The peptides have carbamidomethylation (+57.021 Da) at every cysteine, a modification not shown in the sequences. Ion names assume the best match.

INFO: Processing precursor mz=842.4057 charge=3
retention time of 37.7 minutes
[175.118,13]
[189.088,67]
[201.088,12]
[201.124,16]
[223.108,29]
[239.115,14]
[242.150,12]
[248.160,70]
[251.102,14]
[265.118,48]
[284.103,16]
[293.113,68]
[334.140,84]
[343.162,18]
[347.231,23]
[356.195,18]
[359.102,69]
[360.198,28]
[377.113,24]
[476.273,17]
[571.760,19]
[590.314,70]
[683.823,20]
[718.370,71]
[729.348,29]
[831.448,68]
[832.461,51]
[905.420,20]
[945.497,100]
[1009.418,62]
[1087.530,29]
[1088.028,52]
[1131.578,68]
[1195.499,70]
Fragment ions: 248.160: y2, 347.231: y3, 476.273: y4, 590.314: y5, 718.370: y6, 831.448: y7, 945.497: y8, 1131.578: y9, 1087.530: y18(2+), 189.088: b2, 334.140: b3-H2O, 201.124: int. VT, 223.108: int. SY-CO, 239.115: int. TH, 242.150: int. LQ, 251.102: int. SY, 265.118: int. YE-CO, 293.113: int. YE, 343.162: int. NEV, 356.195: int. NLQ, 1088.028: y18(2+) 13C
Possible sequences:
  TSYEEFTHKDGVWNLQNEVTK 99%
Elemental formula: C112H165N29O38
Bonds covered: 10 of 20
Protein match: Pre-mRNA-processing-splicing factor 8 (Prpf8, Q99PV0)
Location: 1202-1222
Observed mass: 2524.195 Da

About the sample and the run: This sample is of Mus musculus origin. Recorded for this sample: strain: GAN-KP gastric cancer cells; material: extracellular vesicles from conditioned medium. The digesting enzyme was trypsin. MS used: Q Exactive.